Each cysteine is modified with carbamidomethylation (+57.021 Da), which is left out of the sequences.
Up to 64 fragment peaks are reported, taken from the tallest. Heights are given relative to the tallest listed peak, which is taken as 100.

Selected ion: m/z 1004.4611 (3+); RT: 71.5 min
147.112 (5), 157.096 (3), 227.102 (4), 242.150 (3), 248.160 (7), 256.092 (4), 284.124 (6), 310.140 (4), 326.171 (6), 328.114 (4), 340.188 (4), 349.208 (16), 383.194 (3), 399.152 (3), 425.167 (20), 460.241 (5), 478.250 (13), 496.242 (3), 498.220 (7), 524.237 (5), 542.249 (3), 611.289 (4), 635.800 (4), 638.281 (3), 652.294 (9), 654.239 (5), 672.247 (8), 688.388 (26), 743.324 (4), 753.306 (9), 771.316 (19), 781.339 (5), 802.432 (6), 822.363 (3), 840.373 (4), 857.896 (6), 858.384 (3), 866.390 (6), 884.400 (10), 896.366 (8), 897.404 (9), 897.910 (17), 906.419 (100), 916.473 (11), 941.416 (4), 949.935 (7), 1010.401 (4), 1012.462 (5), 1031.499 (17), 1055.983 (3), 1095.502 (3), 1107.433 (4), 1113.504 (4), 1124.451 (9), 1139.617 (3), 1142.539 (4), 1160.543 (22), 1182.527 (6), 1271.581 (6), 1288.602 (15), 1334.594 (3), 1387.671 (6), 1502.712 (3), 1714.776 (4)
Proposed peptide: DSADGPEVIQTSPPDDVQEDNNPIETTK (99%)
Modifications: none
Elemental formula: C124H195N33O54
Monoisotopic mass: 3010.3527 Da
Error: +2.9 ppm
Matched intensity: 85%
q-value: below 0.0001
From protein: Rab-GAP TBC domain-containing protein (KIW84_061009, A0A9D5A639)
Precursor neutral mass: 3010.361 Da
Order taken from the database: D1-E7, P14-D16, P23-I24
Matched peaks: 906.42 y16++, 688.39 y6, 1160.54 y10, 425.17 internal PPDD, 771.32 b8, 1031.50 y9, 897.91 y16-NH3++, 349.21 y3, 1288.60 y11, 478.25 y4, 916.47 y8, 884.40 b9, 753.31 b8-H2O, 652.29 internal PPDDVQ, 672.25 b7, 248.16 y2, 949.94 y17++, 802.43 y7, 857.90 y15++, 326.17 internal PEV, 1271.58 y11-NH3, 866.39 b9-H2O, 1182.53 b12-H2O, 1387.67 y12, 284.12 internal GPE, 147.11 y1, 524.24 internal PPDDV, 654.24 b7-H2O, 1012.46 b10, 460.24 y4-H2O, 310.14 internal PPD, 227.10 internal PE, 1714.78 y15, 340.19 internal PIE, 941.42 y17-NH3++, 256.09 b3-H2O, 743.32 a8, 635.80 y11-H2O++, 1113.50 b11, 328.11 internal PDD, 1142.54 y10-H2O, 1095.50 b11-H2O, 1055.98 y19-NH3++, 383.19 internal GPEV, 399.15 internal DGPE, 242.15 internal IQ

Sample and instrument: Organism(s): Lathyrus oleraceus. Conditions of this sample: material: chloroplast membrane fraction; extract: sucrose gradient membrane fraction, in-gel tryptic digest. Enzyme: trypsin. The data come from Orbitrap Eclipse.